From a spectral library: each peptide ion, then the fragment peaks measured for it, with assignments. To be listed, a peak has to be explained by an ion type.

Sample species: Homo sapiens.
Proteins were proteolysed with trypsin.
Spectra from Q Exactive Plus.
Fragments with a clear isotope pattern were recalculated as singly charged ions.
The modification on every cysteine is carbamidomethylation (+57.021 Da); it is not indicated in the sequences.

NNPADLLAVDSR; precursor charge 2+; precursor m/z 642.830
<peaks>
(1056.567; 100) [y10+]
(262.151; 89) [y2+]
(888.480; 57) [y8+]
(660.367; 55) [y6+]
(547.283; 55) [y5+]
(284.124; 45) [internal PAD]
(773.451; 40) [y7+]
(229.093; 32) [b2+]
(959.513; 32) [y9+]
(212.066; 29) [b2-NH3+]
(284.197; 27) [internal LAV]
(397.210; 17) [internal PADL]
(476.246; 15) [y4+]
(495.182; 13) [b5-NH3+]
(528.788; 11) [y10++]
(377.178; 11) [y3+]
(309.120; 10) [b3-NH3+]
(201.099; 9) [a2+]
(175.119; 9) [y1+]
</peaks>
Confidence: firm, 99%

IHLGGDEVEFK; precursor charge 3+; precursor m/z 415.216
<peaks>
(86.097; 100) [immonium L/I]
(251.150; 63) [b2+]
(110.071; 60) [immonium H]
(120.081; 59) [immonium F]
(129.102; 52) [y1-H2O+]
(147.112; 48) [y1+]
(405.213; 44) [y3-H2O+]
(130.086; 41) [y1-NH3+]
(102.055; 35) [immonium E]
(294.181; 30) [y2+]
(593.304; 17) [b6+]
(364.234; 16) [b3+]
(722.345; 14) [b7+]
(223.155; 11) [a2+]
(522.292; 10) [y4+]
(423.222; 10) [y3+]
(88.040; 7) [immonium D]
</peaks>
Confidence: firm, 99%

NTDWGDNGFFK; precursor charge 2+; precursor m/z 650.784
<peaks>
(784.363; 100) [y7+]
(216.098; 98) [b2+]
(159.092; 73) [immonium W]
(188.103; 72) [a2+]
(120.081; 63) [immonium F]
(147.113; 55) [y1+]
(129.103; 54) [y1-H2O+]
(1085.467; 53) [y9+]
(294.181; 50) [y2+]
(199.071; 45) [b2-NH3+]
(287.100; 38) [internal GDN]
(971.446; 33) [y8+ isotope]
(612.312; 29) [y5+]
(970.437; 29) [y8+]
(130.087; 29) [y1-NH3+]
(198.087; 28) [b2-H2O+]
(313.115; 16) [b3-H2O+]
(331.126; 15) [b3+]
(319.141; 14) [internal NGF]
</peaks>
Confidence: firm, 99%

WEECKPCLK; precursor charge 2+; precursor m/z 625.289
<peaks>
(517.279; 100) [y4+]
(159.091; 75) [immonium W]
(129.102; 32) [y1-H2O+]
(934.446; 32) [y7+]
(288.132; 22) [a2+]
(1063.490; 21) [y8+]
(147.113; 20) [y1+]
(805.407; 18) [y6+]
(316.129; 17) [b2+]
(258.090; 17) [internal PC]
(916.437; 16) [y7-H2O+]
(371.174; 14) [internal PCL]
(645.375; 11) [y5+]
(130.086; 11) [y1-NH3+]
(616.774; 10) [parent-NH3++]
(260.197; 9) [y2+]
(420.227; 8) [y3+]
(133.043; 7) [immonium C(cam)]
(1045.481; 6) [y8-H2O+]
(445.170; 5) [b3+]
(499.269; 5) [y4-H2O+]
(290.080; 4) [internal EC]
(230.096; 4) [internal PC-CO]
(102.055; 4) [immonium E]
(716.270; 3) [b5-NH3+]
(1046.463; 3) [y8-NH3+]
</peaks>
Confidence: firm, 99%